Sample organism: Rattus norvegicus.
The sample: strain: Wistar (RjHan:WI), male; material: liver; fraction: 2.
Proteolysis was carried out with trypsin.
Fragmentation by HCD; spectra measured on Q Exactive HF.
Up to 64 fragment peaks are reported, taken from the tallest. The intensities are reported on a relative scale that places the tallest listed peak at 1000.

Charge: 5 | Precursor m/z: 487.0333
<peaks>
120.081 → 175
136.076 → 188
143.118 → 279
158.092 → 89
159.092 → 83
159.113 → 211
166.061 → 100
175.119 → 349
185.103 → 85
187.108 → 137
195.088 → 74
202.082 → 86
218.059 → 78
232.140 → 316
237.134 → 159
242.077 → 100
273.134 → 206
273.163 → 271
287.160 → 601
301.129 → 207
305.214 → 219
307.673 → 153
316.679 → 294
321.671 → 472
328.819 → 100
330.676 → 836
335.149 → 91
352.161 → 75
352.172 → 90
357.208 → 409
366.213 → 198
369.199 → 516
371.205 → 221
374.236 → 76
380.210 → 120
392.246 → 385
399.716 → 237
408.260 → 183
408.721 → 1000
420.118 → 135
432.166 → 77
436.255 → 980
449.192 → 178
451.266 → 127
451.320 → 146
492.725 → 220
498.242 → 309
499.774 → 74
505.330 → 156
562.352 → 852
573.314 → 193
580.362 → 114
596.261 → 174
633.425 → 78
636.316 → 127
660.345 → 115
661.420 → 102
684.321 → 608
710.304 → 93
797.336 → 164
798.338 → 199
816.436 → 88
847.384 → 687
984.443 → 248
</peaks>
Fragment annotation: y1 +R = 175.119, y2 +G = 232.140, y3 +H = 369.199, y3++ = 185.103, y4 +E = 498.242, y5 +W = 684.321, y6 +Y = 847.384, y7 +H = 984.443, y7++ = 492.725, y7+++ = 328.819, b1 +[+304.2071]-M = 436.255, b2 +H = 573.314, b2++ = 287.160, b3 +S = 660.345, b3++ = 330.676, b4++ +V = 380.210, b5 +G = 816.436, b5++ = 408.721, y1-NH3 = 158.092, y3-NH3 = 352.172, b3-H2O++ = 321.671, b4-H2O++ = 371.205, b5-H2O++ = 399.716, a1 = 408.260, internal SV-CO = 159.113, internal SV = 187.108, internal HG = 195.088, internal C[+57.0215]G = 218.059, internal VH = 237.134, internal HY-CO = 273.134, internal HY = 301.129, internal DVH = 352.161, internal C[+57.0215]GSD = 420.118, imm Y = 136.076, imm W = 159.092, tag ion = 305.214
Ranking: {"[+304.2071]-MHSVGIC[+57.0215]GSDVHYWEHGR": "99%"}
Formula: C99[13C]7H156N30[15N]2O30S2
Monoisotopic mass: 2430.1282 Da
Precursor mass error: +0.8 ppm
Taxon: Rattus norvegicus